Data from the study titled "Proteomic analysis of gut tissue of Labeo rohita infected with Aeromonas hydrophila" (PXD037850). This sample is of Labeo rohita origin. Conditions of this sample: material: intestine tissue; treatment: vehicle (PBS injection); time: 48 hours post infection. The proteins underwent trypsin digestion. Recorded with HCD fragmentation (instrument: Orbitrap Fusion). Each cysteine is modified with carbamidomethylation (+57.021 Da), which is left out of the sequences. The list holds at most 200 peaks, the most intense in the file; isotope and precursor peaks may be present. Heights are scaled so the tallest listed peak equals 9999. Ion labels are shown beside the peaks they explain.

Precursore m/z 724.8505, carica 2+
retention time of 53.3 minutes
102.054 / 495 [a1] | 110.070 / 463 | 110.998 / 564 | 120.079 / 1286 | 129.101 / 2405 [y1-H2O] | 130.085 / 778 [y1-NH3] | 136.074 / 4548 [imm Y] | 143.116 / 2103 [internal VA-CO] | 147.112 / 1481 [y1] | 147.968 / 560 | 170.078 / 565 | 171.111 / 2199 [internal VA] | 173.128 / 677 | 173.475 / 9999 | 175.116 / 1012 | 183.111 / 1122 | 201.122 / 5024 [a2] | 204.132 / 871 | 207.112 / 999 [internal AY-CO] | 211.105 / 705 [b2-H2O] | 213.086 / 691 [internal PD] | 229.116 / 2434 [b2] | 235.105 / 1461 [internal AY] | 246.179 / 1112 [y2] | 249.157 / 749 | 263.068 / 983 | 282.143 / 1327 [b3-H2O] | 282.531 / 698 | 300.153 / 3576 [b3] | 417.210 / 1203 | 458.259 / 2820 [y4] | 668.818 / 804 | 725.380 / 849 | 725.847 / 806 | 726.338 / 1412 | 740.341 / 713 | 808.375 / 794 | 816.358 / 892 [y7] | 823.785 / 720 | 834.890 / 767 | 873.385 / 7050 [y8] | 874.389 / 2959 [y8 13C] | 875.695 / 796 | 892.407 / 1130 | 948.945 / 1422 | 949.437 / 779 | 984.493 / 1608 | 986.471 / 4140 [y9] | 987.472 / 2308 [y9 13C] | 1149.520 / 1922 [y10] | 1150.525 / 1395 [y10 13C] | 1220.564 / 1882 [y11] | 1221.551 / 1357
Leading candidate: EVAYLGNDEPDVK
Assignment confidence: confident
Modifications: none
Elemental formula: C63H97N15O24
Precursor mass error: +2.3 ppm
Backbone bonds with an ion: 8 of 12
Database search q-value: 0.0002
Precursor neutral mass: 1447.686 Da
Order not shown by the fragments: E1-V2, N7-E9, P10-D11